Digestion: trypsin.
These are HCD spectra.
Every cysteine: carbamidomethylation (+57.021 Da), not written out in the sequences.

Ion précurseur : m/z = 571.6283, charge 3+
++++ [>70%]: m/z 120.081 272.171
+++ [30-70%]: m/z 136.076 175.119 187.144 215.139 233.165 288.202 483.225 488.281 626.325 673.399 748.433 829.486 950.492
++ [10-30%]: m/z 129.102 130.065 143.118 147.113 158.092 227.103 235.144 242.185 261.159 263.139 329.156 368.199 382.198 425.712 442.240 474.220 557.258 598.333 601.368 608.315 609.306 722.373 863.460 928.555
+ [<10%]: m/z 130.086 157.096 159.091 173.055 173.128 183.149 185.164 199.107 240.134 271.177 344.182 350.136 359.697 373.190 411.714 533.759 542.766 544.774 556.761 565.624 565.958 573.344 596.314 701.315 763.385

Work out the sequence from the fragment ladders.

The precursor appears at m/z 571.6283 with charge 3+; its neutral mass is 1711.863 Da.

y series, reading in from the C-terminus, initial value water plus a proton (19.018):
y1 175.119: +156.101 = R
y2 288.202: +113.083 = L/I
y4 488.281: +200.079 = maybe A + E; order not shown
y5 601.368: +113.087 = L/I
y6 748.433: +147.065 = F
y7 863.460: +115.027 = D
y8 950.492: +87.032 = S
Difference between MH+ and the last y ion: 762.38 = residues not identified by this step

For the b series, read from the N-terminus and start from a proton (1.007):
b? 173.055: +172.048 = maybe D + G; order not shown
b? 329.156: +156.101 = R
b? 442.240: +113.084 = L/I
b? 626.325: +184.085 = maybe P + S; order not shown
b? 763.385: +137.060 = H

The steps fix <172.048>RL<184.085>HSDFL<200.079>LR, where a mass stands for residues that they leave open. I and L are not distinguished.

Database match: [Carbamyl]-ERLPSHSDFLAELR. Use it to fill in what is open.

- [Carbamyl]-E: calculated 172.048, observed 172.048
- PS: calculated 184.085, observed 184.085
- AE: calculated 200.080, observed 200.079
Whole peptide: calculated 1711.864 Da, measured 1711.863.

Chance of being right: 99%
What each peak is: 175.119 is y1+ +R, 288.202 is y2+ +L, 488.281 is y4+ +AE, 601.368 is y5+ +L, 748.433 is y6+ +F, 863.460 is y7+ +D, 950.492 is y8+ +S, 173.055 is b1+ +[Carbamyl]-E, 329.156 is b2+ +R, 442.240 is b3+ +L, 626.325 is b5+ +PS, 763.385 is b6+ +H, 382.198 is b6++, 425.712 is b7++ +S, 483.225 is b8++ +D, 556.761 is b9++ +F, 158.092 is y1-NH3+, 271.177 is y2-NH3+, 608.315 is b5-H2O+, 373.190 is b6-H2O++, 474.220 is b8-H2O++, 598.333 is a5+, 565.624 is precursor-H2O+++, 565.958 is precursor-NH3+++, 233.165 is internal FL-CO, 261.159 is internal FL, 350.136 is internal SDF, 120.081 is Imm-F, 557.258 is b9++ isotope